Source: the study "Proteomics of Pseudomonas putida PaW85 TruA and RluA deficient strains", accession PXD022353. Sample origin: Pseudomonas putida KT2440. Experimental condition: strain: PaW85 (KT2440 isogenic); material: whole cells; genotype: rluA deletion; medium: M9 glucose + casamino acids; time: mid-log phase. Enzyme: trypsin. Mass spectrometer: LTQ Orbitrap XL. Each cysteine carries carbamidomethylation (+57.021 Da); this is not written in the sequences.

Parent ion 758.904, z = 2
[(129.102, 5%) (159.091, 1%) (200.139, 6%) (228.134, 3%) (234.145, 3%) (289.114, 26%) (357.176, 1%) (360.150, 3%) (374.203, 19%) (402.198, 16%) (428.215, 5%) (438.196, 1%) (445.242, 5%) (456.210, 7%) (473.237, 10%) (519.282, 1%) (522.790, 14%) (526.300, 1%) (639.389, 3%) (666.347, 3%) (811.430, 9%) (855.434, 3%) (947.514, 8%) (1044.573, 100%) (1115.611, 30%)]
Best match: SSNIAPPALFIGDSK - confident
Share of listed intensity explained: 92%
Bond coverage: 7 of 14
Neutral mass: 1515.793 Da
Fragment annotation: y1-H2O (129.102) | int. NI-CO (200.139) | int. NI (228.134) | y2 (234.145) | b3 (289.114) | a4 (374.203) | b4 (402.198) | a5 (445.242) | b5-NH3 (456.210) | b5 (473.237) | y5 (519.282) | y10²⁺ (522.790) | int. PPALF (526.300) | int. PPALFI (639.389) | y6 (666.347) | y9 (947.514) | y10 (1044.573) | y11 (1115.611)